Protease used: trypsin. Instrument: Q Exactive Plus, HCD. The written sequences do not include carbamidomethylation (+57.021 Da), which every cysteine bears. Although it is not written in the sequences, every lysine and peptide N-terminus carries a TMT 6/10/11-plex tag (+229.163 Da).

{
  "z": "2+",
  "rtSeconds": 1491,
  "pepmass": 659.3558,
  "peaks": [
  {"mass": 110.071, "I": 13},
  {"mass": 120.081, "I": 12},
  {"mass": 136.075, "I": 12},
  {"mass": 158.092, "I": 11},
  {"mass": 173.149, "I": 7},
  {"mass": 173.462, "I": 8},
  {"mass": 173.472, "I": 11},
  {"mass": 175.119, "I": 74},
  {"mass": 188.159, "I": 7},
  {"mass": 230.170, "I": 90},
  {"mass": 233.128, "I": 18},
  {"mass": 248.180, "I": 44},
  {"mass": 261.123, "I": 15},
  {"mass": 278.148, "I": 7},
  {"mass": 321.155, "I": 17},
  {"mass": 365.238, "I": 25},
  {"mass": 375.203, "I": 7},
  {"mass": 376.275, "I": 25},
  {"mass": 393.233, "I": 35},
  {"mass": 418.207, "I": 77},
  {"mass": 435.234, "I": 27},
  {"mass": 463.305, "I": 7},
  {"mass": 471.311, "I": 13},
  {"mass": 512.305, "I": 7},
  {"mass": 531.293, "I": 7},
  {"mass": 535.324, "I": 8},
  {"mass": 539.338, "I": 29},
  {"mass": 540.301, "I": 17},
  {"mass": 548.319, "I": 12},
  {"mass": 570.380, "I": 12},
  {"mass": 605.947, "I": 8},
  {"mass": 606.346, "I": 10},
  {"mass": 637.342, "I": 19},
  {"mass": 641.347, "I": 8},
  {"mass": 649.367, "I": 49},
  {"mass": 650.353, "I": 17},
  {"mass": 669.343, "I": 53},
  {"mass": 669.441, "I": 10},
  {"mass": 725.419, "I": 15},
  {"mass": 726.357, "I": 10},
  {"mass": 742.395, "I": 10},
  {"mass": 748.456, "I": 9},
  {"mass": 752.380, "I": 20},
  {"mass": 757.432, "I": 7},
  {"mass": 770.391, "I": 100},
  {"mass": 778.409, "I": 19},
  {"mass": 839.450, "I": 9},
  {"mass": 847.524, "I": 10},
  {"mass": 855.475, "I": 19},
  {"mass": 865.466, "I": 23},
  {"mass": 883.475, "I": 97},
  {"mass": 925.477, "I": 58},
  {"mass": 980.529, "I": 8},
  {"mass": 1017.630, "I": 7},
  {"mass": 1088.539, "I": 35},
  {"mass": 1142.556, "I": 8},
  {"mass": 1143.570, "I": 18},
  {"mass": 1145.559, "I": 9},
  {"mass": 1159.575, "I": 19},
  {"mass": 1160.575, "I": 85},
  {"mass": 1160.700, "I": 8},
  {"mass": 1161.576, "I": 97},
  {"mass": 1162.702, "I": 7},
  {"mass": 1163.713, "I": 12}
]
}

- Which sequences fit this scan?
  YFETLPYR (0.99)

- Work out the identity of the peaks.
  120.081 → imm F
136.075 → imm Y
158.092 → y1-NH3
175.119 → y1
230.170 → whole tag
233.128 → PY-CO internal
261.123 → PY internal
321.155 → y2-NH3
365.238 → a1
393.233 → b1
418.207 → y3-NH3
435.234 → y3
512.305 → a2
531.293 → y4-NH3
540.301 → b2
548.319 → y4
641.347 → a3
649.367 → y5
650.353 → precursor-H2O++
669.343 → b3
742.395 → a4
752.380 → b4-H2O
770.391 → b4
778.409 → y6
855.475 → a5
865.466 → b5-H2O
883.475 → b5
925.477 → y7
980.529 → b6

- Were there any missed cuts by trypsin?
  Count: 0.